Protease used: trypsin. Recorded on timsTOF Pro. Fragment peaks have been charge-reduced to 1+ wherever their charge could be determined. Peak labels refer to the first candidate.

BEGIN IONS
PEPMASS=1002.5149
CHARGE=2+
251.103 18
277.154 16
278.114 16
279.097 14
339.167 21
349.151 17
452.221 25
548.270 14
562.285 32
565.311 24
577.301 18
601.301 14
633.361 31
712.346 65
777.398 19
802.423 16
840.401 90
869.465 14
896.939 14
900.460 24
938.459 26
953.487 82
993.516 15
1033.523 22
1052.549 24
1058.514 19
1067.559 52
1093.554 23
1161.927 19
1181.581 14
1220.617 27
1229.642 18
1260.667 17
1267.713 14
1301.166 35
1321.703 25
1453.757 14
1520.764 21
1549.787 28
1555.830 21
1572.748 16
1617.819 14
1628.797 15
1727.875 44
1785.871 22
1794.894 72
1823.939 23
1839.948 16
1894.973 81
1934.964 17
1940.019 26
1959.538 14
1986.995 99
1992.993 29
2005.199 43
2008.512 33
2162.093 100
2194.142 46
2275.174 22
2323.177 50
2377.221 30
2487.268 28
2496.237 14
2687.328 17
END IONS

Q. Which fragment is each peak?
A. y3 +NYR 452.221, y4 +L 565.311, y5 +M[Oxidation] 712.346, y6 +Q 840.401, y7 +L 953.487, y9 +YL 1229.642, y13 1628.797, y14 +V 1727.875, b2 +YL 277.154, b5 +VDG 548.270, b8 +INY 938.459, y15-NH3 1823.939, b9-H2O 1033.523, precursor-H2O++ 993.516

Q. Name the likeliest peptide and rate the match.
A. YLVDGINYLLQM[Oxidation]LNYR (99%)

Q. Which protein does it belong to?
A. RAB7A-interacting MON1-CCZ1 complex subunit 1 (Rimoc1, Q8BR90), residues 163 to 178.